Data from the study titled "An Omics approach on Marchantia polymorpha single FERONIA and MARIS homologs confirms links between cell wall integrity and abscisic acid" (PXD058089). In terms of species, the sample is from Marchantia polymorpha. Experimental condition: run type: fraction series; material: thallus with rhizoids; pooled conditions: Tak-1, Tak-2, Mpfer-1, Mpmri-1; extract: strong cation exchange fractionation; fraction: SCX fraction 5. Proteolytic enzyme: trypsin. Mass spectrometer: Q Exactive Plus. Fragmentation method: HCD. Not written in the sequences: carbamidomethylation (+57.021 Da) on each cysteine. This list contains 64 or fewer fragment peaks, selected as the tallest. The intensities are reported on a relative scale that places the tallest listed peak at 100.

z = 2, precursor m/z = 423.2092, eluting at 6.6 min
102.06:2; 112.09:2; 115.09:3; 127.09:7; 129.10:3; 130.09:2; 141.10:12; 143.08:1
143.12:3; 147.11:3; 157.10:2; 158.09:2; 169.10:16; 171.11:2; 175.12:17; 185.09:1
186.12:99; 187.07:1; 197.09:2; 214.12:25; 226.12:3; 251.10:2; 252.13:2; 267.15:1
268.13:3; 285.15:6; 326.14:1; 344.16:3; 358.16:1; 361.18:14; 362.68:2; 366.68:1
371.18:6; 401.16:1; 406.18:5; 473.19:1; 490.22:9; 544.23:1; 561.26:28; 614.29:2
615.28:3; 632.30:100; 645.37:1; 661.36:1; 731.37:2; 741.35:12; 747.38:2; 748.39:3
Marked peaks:
175.12  y1
361.18  y3
490.22  y4
561.26  y5
632.30  y6
731.37  y7
214.12  b2
285.15  b3
158.09  y1-NH3
344.16  y3-NH3
473.19  y4-NH3
544.23  y5-NH3
614.29  y6-H2O
615.28  y6-NH3
197.09  b2-NH3
267.15  b3-H2O
268.13  b3-NH3
186.12  a2
115.09  int. AA-CO
143.08  int. AA
143.12  int. VA-CO
171.11  int. VA
187.07  int. EG
102.06  E immonium
112.09  R-NH3 immonium
Proposed sequence: NVAAEGER (confidence 99%)
Molecular formula: C33H56N12O14 | Bond coverage: 6 of 7